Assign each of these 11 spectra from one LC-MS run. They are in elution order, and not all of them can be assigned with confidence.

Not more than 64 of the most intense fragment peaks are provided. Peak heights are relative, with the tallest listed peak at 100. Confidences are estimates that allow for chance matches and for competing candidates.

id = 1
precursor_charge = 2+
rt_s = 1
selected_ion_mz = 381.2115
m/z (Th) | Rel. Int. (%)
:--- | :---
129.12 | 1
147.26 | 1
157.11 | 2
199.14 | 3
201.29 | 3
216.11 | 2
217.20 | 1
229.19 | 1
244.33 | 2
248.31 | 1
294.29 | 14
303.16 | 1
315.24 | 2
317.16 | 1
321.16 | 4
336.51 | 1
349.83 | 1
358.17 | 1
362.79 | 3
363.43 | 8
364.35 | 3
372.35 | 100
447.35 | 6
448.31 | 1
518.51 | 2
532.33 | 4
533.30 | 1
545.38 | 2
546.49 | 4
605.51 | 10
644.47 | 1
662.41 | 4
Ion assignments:
mz,ion
157.11,b2
216.11,a3
294.29,y6-H2O²⁺
372.35,p-H2O²⁺
447.35,y4
448.31,y4 M+1
605.51,y6
662.41,y7
Best hit: VGSAAQTK
Est. probability: 90%
Modifications: none; Precursor mass error: +0.7 ppm; Intensity explained: 72%; Backbone bonds with an ion: 3 of 7

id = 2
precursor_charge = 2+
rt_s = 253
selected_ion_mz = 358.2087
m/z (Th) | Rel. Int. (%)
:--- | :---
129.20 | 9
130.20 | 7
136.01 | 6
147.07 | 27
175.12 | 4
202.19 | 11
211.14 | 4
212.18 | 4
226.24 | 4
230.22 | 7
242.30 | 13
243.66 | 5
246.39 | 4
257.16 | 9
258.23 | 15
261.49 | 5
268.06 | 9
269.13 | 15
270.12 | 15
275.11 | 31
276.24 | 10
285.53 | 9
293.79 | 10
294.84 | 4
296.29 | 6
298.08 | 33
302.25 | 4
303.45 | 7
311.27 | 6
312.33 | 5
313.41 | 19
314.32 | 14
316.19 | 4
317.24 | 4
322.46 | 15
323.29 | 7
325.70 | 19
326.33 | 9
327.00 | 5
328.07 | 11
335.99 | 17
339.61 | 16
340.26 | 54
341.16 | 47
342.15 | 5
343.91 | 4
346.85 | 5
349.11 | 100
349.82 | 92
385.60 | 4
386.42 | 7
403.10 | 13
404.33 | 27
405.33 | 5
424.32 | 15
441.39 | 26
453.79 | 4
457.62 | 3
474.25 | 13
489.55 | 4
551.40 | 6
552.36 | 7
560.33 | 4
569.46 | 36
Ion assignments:
mz,ion
129.20,y1-H2O
147.07,y1
202.19,y4²⁺
242.30,b2
257.16,y3-H2O
258.23,y3-NH3
275.11,y3
296.29,b3-NH3
313.41,b3
349.11,p-H2O²⁺
403.10,y4
424.32,b4-NH3
441.39,b4
474.25,y5
551.40,b6-H2O
552.36,b6-NH3
569.46,b6
Best hit: LQAQGAK
Est. probability: 30%

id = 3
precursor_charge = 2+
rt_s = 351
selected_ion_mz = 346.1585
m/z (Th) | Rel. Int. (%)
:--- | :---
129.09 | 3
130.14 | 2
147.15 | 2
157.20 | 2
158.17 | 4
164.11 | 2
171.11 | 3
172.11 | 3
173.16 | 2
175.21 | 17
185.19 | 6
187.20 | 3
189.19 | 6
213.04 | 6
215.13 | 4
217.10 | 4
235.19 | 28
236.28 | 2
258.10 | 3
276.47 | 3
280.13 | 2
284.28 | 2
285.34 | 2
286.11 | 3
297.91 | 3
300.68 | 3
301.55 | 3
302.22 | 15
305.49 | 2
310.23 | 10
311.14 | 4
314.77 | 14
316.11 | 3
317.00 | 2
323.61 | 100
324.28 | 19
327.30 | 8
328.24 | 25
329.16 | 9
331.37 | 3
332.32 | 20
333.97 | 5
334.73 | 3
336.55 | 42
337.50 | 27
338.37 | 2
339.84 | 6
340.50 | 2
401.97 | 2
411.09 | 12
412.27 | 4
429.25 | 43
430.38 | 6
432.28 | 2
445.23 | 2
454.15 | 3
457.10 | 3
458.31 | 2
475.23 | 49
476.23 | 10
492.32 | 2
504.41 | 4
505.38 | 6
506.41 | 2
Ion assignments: none made
Best hit: unassigned

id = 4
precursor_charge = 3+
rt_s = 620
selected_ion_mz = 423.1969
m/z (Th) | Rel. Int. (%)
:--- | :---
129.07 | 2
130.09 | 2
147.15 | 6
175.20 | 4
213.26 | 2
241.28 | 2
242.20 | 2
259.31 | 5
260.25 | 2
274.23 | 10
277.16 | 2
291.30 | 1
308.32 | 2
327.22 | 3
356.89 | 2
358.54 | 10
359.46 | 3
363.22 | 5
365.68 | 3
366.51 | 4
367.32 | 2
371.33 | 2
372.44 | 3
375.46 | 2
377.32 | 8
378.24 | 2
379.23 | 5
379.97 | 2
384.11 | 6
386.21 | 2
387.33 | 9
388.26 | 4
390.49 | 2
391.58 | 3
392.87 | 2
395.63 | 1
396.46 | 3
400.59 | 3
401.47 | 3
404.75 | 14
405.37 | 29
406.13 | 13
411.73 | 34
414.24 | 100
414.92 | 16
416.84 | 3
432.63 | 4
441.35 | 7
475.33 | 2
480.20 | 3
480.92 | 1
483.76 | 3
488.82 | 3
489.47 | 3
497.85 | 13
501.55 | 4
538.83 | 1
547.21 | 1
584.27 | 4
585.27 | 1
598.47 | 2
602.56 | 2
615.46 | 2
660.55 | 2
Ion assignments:
mz,ion
175.20,y1
274.23,y2
327.22,b5²⁺
387.33,y3
405.37,b3-H2O
414.24,y7-H2O²⁺
441.35,b7²⁺
497.85,b8²⁺
Best hit: KM[+15.9949]M[+15.9949]DDNNLVR
Est. probability: 70%

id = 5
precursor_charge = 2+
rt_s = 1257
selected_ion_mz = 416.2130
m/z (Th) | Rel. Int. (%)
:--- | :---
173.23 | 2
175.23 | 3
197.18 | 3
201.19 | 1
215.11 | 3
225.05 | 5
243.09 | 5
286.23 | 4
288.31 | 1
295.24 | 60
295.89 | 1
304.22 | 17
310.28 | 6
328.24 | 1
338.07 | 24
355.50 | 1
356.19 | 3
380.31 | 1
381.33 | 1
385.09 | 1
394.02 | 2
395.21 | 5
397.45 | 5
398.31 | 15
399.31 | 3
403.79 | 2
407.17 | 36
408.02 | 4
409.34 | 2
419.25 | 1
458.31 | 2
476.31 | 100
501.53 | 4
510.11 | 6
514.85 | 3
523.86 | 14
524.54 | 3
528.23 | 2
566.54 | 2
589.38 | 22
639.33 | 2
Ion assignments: none made
Best hit: no reliable match

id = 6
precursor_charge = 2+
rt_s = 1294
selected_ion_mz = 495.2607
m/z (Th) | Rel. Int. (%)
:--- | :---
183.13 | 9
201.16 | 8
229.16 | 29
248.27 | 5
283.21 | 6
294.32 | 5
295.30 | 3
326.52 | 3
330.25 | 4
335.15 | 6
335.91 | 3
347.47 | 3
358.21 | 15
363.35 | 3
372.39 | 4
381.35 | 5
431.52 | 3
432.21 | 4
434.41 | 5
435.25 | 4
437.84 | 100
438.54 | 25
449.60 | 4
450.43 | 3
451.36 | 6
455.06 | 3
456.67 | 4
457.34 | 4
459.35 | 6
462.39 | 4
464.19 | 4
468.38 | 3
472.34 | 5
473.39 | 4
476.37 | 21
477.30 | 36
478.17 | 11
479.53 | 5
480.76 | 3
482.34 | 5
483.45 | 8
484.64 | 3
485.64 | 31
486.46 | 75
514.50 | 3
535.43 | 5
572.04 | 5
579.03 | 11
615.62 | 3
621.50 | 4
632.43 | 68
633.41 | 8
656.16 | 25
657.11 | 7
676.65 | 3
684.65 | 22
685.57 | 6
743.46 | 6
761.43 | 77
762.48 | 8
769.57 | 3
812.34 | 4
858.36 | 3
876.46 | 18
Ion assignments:
mz,ion
201.16,a2
229.16,b2
248.27,y2
358.21,b3
486.46,p-H2O²⁺
535.43,y5
632.43,y6
633.41,y6 M+1
743.46,y7-H2O
761.43,y7
762.48,y7 M+1
858.36,y8-H2O
876.46,y8
Best hit: IDEPTSVTK
Est. probability: 98%
Modifications: none; Precursor mass error: -0.9 ppm; Intensity explained: 41%; Backbone bonds with an ion: 5 of 8

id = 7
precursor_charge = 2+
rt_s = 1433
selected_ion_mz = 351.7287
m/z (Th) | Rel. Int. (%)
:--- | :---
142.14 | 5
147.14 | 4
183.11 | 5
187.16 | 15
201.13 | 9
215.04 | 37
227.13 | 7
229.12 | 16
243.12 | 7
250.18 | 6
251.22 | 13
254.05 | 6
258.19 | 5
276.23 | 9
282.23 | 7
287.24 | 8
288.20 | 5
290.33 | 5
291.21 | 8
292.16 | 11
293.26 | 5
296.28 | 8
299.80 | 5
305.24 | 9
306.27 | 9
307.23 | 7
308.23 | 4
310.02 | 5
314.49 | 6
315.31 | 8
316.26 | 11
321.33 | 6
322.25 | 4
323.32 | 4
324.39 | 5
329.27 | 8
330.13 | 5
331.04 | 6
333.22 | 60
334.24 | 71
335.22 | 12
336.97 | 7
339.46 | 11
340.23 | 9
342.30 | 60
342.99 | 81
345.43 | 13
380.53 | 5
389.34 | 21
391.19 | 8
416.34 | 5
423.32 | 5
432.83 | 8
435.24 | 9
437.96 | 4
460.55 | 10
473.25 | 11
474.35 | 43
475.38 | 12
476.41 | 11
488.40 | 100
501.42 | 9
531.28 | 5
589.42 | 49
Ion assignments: none made
Best hit: no reliable match

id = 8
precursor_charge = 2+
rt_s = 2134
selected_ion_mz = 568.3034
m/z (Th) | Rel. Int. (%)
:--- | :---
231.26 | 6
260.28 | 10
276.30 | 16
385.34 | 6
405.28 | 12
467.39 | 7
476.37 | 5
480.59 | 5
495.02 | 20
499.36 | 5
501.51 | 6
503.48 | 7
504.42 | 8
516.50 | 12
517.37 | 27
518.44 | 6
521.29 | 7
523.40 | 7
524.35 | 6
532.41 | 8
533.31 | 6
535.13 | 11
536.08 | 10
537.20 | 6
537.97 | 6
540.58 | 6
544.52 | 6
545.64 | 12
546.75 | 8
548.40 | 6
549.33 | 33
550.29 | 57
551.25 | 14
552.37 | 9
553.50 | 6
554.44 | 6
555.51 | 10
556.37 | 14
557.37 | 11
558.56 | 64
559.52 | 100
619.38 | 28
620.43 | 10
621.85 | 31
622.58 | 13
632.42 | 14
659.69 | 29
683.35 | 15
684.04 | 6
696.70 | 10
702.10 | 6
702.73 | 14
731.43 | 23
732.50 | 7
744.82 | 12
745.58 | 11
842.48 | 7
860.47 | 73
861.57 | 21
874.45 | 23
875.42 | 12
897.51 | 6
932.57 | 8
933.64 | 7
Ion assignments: none made
Best hit: unknown

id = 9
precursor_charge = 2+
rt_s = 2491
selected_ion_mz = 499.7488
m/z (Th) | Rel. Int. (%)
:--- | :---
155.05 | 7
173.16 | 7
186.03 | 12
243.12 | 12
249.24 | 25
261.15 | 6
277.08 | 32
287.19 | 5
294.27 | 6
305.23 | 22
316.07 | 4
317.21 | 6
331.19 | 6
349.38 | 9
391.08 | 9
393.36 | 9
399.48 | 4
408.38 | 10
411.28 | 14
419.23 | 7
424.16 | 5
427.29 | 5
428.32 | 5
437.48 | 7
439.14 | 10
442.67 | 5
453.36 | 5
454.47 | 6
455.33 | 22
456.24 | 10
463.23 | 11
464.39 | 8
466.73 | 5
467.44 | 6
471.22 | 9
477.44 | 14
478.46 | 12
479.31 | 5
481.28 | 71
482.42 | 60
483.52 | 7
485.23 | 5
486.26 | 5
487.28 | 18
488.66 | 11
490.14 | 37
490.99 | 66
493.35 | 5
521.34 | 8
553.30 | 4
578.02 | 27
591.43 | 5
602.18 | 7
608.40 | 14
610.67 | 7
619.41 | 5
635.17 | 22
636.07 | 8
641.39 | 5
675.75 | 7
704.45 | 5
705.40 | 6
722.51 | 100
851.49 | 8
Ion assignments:
mz,ion
249.24,a2
277.08,b2
294.27,y2
391.08,b3
408.38,y3
490.99,p-H2O²⁺
521.34,y4
608.40,y5
704.45,y6-H2O
722.51,y6
851.49,y7
Best hit: FENSLNFK
Est. probability: 80%

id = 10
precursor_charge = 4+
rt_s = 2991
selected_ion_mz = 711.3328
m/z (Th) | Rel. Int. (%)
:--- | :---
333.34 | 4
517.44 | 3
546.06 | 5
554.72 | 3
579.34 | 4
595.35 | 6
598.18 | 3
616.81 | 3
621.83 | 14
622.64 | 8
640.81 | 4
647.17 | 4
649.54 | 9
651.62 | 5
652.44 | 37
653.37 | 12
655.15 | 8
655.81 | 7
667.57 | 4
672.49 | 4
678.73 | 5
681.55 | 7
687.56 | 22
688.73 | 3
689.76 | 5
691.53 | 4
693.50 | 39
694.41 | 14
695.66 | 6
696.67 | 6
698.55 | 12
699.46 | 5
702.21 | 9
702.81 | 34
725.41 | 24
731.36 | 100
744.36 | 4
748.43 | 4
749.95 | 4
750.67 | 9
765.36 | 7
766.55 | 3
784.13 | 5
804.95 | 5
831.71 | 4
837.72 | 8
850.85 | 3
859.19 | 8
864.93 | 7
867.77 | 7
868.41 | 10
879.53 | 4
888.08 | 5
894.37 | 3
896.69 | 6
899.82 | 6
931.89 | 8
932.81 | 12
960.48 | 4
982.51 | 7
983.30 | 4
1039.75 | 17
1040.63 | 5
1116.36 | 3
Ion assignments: none made
Best hit: no reliable match

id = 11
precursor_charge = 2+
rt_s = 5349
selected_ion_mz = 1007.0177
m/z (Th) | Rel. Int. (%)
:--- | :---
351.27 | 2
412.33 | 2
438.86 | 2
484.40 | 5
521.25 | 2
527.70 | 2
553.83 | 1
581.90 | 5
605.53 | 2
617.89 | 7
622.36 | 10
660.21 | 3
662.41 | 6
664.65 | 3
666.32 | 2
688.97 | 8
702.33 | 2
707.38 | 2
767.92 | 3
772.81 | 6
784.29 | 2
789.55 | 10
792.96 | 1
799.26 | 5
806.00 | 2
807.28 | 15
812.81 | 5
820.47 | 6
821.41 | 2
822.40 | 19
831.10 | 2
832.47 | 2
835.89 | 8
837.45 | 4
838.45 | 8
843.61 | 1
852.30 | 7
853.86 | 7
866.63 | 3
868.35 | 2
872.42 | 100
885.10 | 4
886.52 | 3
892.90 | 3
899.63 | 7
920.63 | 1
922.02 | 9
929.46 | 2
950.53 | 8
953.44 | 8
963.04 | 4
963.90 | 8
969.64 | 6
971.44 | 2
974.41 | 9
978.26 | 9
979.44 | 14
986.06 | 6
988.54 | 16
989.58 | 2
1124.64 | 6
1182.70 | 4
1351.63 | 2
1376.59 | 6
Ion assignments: none made
Best hit: no confident match

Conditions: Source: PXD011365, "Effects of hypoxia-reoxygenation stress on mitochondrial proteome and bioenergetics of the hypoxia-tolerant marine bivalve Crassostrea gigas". Organism(s): Magallana gigas. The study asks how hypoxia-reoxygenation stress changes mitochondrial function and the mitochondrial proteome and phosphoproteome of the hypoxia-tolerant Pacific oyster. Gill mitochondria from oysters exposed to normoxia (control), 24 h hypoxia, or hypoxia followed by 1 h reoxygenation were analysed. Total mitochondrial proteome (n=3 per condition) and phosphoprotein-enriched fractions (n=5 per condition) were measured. Experimental condition: material: gill mitochondria. Proteins were proteolysed with trypsin. How were the ions fragmented? By CID. Fragment masses are of low resolution, good to about 0.5 m/z.